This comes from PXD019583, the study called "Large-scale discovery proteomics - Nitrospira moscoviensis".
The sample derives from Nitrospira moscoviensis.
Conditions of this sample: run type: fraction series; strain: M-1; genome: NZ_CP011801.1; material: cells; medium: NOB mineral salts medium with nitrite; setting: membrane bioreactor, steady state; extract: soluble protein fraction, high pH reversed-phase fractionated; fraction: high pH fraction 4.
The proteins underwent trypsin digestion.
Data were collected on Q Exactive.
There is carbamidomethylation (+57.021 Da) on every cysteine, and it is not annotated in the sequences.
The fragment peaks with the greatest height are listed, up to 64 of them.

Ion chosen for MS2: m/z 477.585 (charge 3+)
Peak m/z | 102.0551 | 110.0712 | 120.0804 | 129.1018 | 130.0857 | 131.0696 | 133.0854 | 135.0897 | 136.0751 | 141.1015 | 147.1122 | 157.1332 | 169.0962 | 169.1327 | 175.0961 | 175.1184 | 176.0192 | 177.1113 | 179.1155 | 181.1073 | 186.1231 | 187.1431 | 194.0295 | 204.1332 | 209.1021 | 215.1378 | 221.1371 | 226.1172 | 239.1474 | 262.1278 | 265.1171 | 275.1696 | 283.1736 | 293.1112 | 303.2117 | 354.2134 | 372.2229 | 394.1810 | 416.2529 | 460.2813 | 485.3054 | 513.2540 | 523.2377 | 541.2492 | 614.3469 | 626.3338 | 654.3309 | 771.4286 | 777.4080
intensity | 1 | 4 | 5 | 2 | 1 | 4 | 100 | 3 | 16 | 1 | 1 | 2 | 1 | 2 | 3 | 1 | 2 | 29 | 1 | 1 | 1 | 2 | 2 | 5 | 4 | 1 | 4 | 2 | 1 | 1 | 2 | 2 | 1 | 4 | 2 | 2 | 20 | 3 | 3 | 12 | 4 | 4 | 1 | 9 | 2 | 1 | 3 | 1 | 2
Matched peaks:
ion	m/z
immonium E	102.06
immonium H	110.07
immonium F	120.08
y1-H2O	129.10
y1-NH3	130.09
immonium Y	136.08
y1	147.11
a2	181.11
y2-H2O	186.12
y2	204.13
b2	209.10
int PAG	226.12
b3-H2O	262.13
y3	275.17
y4-H2O	354.21
y4	372.22
b5	394.18
y5	485.31
a6	513.25
b6-H2O	523.24
b6	541.25
y6	614.35
a7	626.33
b7	654.33
y7	777.41
Sequence: HAAGGFIYEIPAGK - 0.99
Modifications: none
Monoisotopic mass: 1429.7354 Da
Share of listed intensity explained: 34%
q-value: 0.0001
Observed mass: 1429.733 Da
Order not shown by the fragments: H1-A2, A3-G5